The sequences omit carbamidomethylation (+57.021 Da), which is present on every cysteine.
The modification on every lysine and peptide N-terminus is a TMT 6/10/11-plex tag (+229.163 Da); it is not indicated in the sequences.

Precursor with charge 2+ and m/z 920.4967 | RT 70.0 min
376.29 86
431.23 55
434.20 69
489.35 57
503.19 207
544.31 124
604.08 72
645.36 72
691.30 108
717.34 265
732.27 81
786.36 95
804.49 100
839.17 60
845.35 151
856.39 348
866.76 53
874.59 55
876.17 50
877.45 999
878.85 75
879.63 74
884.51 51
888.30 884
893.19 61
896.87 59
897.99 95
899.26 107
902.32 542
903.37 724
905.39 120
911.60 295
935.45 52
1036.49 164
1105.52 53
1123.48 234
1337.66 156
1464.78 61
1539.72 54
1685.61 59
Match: ASDTSITW[+31.9898]NNLK
Posterior probability: 0.90
Modified residues: dioxidation on W8; Monoisotopic mass: 1838.9780 Da; Precursor error: +0.5 ppm; Intensity explained: 44%; Cleavages seen: 8 of 11; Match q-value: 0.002; Measured neutral mass: 1838.979 Da; Residues the ladder does not order: S2-D3, T4-S5
Ion assignments: y1 at 376.29, y2 at 489.35, b3 at 503.19, b5 at 691.30, y4 at 717.34, b6-H2O at 786.36, b6 at 804.49, a7 at 877.45, b7 at 905.39, prec-H2O++ at 911.60, y5 at 935.45, y6 at 1036.49, b8-H2O at 1105.52, b8 at 1123.48, y9 at 1337.66, b11 at 1464.78, y11 at 1539.72

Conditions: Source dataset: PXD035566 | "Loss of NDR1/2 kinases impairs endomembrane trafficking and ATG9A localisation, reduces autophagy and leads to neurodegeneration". Species of origin: Mus musculus. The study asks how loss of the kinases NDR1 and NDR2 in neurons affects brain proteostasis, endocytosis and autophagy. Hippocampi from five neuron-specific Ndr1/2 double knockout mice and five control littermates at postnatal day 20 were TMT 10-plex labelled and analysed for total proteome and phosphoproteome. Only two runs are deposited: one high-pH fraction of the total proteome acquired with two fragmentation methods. Recorded for this sample: strain: C57BL/6J background; material: hippocampus; time: postnatal day 20; extract: total proteome (phospho-enrichment flow-through), high-pH reversed-phase fraction; tmt mix: 5 control and 5 Ndr1/2 double knockout hippocampi; fraction: high-pH fraction 4. Protease for the digest: trypsin. Precursors were fragmented using CID; instrument: Orbitrap Eclipse. Expect fragment mass errors of up to 0.5 m/z.